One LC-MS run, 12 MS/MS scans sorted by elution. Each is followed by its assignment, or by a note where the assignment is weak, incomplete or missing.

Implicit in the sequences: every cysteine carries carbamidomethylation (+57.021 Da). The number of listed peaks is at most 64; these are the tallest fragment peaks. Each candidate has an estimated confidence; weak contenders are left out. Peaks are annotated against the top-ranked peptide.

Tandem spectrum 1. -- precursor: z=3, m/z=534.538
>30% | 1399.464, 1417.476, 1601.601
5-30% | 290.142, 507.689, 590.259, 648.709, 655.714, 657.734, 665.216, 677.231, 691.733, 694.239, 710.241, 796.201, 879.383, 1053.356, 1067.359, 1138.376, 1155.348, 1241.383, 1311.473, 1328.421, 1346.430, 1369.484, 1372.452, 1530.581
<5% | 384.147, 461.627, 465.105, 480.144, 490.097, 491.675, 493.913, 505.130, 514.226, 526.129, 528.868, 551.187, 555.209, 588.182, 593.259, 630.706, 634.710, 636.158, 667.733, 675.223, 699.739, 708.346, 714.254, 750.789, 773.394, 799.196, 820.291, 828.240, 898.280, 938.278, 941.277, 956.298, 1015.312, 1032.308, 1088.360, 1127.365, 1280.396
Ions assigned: none made
Top candidate: unassigned

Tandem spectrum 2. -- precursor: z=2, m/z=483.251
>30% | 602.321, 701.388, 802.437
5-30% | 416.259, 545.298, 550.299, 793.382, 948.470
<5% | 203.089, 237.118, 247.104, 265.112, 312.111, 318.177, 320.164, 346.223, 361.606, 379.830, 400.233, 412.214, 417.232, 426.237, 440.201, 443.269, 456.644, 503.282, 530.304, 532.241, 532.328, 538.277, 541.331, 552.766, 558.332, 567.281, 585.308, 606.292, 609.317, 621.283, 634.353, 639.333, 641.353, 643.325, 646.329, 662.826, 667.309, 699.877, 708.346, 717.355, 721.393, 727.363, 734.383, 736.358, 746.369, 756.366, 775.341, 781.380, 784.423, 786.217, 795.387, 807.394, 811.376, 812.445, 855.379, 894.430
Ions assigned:
701.388 → y7
602.321 → y6
802.437 → y8
416.259 → y4
545.298 → y5
237.118 → a2
784.423 → y8-H2O
532.241 → b5-H2O
621.283 → b6
247.104 → b2-H2O
Top candidate: YTVGEAIGR (near certain)

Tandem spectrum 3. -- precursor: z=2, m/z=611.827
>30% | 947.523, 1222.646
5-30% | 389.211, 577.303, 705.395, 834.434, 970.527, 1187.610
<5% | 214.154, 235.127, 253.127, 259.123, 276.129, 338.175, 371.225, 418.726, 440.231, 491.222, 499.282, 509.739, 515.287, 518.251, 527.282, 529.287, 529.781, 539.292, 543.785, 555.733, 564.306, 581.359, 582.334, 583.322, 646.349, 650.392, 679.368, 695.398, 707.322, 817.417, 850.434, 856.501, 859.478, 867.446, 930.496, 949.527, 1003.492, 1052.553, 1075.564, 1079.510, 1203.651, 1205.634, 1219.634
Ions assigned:
1222.646 → p
947.523 → y8
577.303 → y5
834.434 → y7
970.527 → b8
705.395 → y6
389.211 → b3
276.129 → b2
1075.564 → y9
529.781 → y9-NH3^2
817.417 → y7-NH3
518.251 → b4
646.349 → b5
253.127 → y2
529.287 → y9-H2O^2
930.496 → y8-NH3
499.282 → int. QIEK
371.225 → int. IEK
Top candidate: FQIEKPLNPH (near certain)

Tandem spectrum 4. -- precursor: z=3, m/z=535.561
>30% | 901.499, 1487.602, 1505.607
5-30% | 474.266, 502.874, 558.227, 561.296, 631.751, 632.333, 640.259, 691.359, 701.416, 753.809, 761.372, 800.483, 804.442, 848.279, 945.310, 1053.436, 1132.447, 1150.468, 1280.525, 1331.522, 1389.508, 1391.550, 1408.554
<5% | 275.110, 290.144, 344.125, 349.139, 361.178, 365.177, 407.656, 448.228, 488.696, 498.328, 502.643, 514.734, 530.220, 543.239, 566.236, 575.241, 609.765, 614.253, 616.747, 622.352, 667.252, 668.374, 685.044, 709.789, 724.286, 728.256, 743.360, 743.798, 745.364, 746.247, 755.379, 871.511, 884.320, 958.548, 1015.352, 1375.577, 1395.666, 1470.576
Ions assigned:
1505.607 → y14
1487.602 → y14-H2O
1408.554 → y13
1150.468 → y11
1391.550 → y13-NH3
561.296 → y5
632.333 → y6
1132.447 → y11-H2O
474.266 → y4
1053.436 → y10
631.751 → y12-NH3^2
640.259 → y12^2
361.178 → y3
407.656 → y7^2
290.144 → y2
Top candidate: VPEEPPAAEASLADR plus an iron(III) ion in place of three protons (+52.911 Da), site not determined (very likely)

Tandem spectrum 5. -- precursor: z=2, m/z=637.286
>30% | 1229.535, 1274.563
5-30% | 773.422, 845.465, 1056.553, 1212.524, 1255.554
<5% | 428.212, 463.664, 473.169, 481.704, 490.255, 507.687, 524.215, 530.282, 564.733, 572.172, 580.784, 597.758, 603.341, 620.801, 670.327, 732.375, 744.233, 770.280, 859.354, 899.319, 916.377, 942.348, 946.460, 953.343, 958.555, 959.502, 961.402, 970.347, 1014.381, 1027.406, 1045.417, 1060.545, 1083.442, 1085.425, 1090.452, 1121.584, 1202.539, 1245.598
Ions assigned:
1202.539 → y10
1014.381 → b9
859.354 → y7
744.233 → b6
Top candidate: AIETFEAQALK with an iron(III) ion in place of three protons (+52.911 Da); the site is not settled (long shot)

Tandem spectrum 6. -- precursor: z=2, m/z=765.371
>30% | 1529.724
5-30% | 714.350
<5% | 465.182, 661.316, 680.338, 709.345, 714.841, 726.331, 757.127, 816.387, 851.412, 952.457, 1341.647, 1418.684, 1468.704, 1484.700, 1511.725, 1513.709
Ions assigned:
1529.724 → p
714.350 → y6
851.412 → y7
816.387 → b7
952.457 → y8
714.841 → y12^2
661.316 → b6-H2O
1341.647 → y11
Top candidate: TSEFLTHPVFNTH (very likely)

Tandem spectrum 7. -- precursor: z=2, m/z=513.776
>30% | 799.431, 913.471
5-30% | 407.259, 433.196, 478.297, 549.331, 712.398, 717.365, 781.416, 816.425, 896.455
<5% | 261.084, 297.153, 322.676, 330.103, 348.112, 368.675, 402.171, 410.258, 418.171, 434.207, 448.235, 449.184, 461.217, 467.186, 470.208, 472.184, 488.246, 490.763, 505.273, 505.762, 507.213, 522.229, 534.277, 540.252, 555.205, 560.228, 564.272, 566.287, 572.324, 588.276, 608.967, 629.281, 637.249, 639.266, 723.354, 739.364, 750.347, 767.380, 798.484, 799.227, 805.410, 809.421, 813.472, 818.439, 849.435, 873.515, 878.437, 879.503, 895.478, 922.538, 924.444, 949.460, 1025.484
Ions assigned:
913.471 → y8
799.431 → y7
712.398 → y6
896.455 → y8-NH3
549.331 → y5
478.297 → y4
407.259 → y3
781.416 → y7-H2O
505.273 → p-NH3^2
767.380 → b7
750.347 → b7-NH3
297.153 → b3-H2O
895.478 → y8-H2O
448.235 → y8-H2O^2
Top candidate: INSYAAFLK (near certain)

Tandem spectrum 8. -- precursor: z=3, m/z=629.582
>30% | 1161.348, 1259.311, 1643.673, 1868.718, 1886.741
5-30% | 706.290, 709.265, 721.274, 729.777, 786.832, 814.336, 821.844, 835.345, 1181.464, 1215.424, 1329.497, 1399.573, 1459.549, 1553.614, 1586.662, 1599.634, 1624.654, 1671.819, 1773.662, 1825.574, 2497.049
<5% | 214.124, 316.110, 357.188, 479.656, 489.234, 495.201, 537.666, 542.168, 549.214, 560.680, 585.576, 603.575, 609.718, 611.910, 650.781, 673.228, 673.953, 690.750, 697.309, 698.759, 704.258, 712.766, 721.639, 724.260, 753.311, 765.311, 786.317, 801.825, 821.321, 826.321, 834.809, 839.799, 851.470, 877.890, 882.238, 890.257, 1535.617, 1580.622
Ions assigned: none made
Top candidate: not identified

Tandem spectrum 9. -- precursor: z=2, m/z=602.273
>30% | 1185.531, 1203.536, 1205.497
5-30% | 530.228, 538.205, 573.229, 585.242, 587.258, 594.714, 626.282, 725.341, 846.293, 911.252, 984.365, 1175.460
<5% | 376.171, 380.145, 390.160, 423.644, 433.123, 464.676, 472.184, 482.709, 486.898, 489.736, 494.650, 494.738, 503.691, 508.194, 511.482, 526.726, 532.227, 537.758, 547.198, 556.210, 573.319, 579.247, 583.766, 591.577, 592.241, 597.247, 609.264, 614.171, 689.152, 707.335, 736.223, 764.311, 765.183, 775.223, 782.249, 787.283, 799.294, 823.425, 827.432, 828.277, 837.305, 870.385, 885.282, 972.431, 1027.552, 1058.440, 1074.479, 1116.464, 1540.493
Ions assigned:
626.282 → y5
725.341 → y6
707.335 → y6-H2O
380.145 → b3
537.758 → y9^2
Top candidate: ESYVVDVVLK + an iron(III) ion in place of three protons (+52.911 Da) (site open) (toss-up)

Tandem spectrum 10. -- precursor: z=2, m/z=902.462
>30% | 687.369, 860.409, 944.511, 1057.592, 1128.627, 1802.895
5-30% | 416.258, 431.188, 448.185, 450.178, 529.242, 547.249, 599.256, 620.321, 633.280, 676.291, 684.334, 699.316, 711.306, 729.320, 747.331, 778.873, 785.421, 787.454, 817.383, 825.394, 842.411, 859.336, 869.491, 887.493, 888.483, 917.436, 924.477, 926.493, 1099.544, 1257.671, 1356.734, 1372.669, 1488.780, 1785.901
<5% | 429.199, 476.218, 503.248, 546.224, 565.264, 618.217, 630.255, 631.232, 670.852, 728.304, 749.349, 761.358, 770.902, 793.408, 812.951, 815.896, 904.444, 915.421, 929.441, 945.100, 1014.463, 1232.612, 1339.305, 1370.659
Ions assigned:
944.511 → y10
860.409 → b9
1057.592 → y11
687.369 → y7
1128.627 → y12
1257.671 → y13
747.331 → b8
887.493 → y9
416.258 → y4
729.320 → b8-H2O
917.436 → b10
529.242 → b6-H2O
842.411 → b9-H2O
926.493 → y10-H2O
676.291 → b7
448.185 → b5
547.249 → b6
1356.734 → y14
869.491 → y9-H2O
1099.544 → b12-H2O
770.902 → y16-H2O^2
1370.659 → b15-H2O
Top candidate: SASAMVEALGTVDGVGLAR (very likely)

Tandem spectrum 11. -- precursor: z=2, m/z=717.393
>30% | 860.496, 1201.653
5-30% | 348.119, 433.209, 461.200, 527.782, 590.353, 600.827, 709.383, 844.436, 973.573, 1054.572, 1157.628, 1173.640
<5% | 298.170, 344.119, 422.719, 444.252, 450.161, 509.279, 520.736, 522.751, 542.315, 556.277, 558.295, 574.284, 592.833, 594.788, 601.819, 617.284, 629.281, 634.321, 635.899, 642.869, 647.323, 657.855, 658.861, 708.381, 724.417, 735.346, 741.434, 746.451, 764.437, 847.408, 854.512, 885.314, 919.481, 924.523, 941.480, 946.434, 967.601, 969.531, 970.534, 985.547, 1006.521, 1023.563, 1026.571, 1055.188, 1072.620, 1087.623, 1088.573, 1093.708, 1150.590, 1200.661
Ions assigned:
1201.653 → b10
860.496 → y7
973.573 → y8
1173.640 → a10
1054.572 → b9
433.209 → a4
348.119 → b3
844.436 → b7
461.200 → b4
527.782 → b9^2
590.353 → y5
746.451 → y6
708.381 → p-H2O^2
1026.571 → a9
642.869 → y11-H2O^2
592.833 → y10-NH3^2
657.855 → b11^2
574.284 → b5
422.719 → b7^2
941.480 → b8
556.277 → b5-H2O
Top candidate: MTDIINRPIFLT (near certain)

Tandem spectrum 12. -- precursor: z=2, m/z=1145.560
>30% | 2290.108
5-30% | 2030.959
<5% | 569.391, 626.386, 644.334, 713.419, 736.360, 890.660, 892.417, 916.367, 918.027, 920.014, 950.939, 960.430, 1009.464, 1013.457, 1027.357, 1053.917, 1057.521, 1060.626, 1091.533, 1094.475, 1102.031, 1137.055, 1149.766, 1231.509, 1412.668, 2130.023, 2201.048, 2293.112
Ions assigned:
2290.108 → p
2030.959 → b20
2201.048 → b22
2130.023 → b21
1137.055 → p-NH3^2
950.939 → b19-NH3^2
626.386 → y7
916.367 → b8
713.419 → y8
Top candidate: KQDDGDEQAGSVFSISGPVIVAA (very likely)

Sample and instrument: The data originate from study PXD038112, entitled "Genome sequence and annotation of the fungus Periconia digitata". Species of origin: Periconia digitata. Conditions of this sample: strain: Y3 (CNCM I-4278); material: mycelium. Cleaved with trypsin. Spectra were acquired on timsTOF Pro.